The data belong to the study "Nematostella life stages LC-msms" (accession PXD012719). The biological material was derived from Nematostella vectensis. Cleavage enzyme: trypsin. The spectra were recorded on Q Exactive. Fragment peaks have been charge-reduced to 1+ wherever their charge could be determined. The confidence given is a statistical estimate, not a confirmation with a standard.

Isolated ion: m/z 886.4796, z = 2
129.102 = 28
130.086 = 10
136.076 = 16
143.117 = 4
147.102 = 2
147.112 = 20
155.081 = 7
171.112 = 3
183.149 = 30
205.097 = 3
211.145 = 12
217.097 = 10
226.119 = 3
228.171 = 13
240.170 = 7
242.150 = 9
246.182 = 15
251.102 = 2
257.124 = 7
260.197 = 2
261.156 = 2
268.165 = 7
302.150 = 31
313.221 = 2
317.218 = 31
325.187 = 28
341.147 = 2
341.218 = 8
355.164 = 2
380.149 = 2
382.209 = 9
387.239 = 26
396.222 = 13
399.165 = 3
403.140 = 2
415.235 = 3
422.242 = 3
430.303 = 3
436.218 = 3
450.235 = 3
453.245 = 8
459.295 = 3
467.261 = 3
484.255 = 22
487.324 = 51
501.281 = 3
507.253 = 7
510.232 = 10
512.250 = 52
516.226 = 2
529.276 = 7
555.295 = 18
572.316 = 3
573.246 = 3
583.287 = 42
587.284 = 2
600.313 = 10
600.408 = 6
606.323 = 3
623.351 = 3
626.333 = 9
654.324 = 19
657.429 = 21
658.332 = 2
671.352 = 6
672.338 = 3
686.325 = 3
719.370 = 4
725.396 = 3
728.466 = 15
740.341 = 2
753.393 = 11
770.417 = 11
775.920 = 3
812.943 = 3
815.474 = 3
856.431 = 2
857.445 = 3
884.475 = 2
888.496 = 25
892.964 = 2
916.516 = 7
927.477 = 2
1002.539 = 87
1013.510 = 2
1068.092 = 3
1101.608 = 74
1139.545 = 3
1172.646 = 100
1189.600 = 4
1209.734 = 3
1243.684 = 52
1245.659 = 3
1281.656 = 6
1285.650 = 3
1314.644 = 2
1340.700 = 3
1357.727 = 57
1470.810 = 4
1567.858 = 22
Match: FGPLNAAVNC(cam)AGIGIAVK
Match confidence: 99%
Modified residues: carbamidomethylation on C10
Monoisotopic mass: 1770.9451 Da
Error: -0.2 ppm
Bond coverage: 17 of 17
Protein: 3-hydroxyacyl-CoA dehydrogenase type-2 (NEMVEDRAFT_v1g163220, A7RVM2)
Location: 81-98
Species: Nematostella vectensis
Identified fragments:
147.112 → y1
246.182 → y2
317.218 → y3
430.303 → y4
487.324 → y5
600.408 → y6
657.429 → y7
728.466 → y8
888.496 → y9
1002.539 → y10
1101.608 → y11
1172.646 → y12
1243.684 → y13
1357.727 → y14
1470.810 → y15
1567.858 → y16
812.943 → y17++
205.097 → b2
302.150 → b3
415.235 → b4
529.276 → b5
600.313 → b6
671.352 → b7
770.417 → b8
129.102 → y1-H2O
130.086 → y1-NH3
228.171 → y2-H2O
1340.700 → y14-NH3
775.920 → y16-NH3++
512.250 → b5-NH3
583.287 → b6-NH3
654.324 → b7-NH3
753.393 → b8-NH3
387.239 → a4
501.281 → a5
572.316 → a6
143.117 → int. AV-CO
155.081 → int. GP
171.112 → int. AV
183.149 → int. PL-CO
211.145 → int. PL
242.150 → int. AAV
257.124 → int. NAA
268.165 → int. GPL
325.187 → int. PLN
341.218 → int. GIGI
382.209 → int. GPLN
396.222 → int. PLNA
403.140 → int. NC(cam)AG
467.261 → int. PLNAA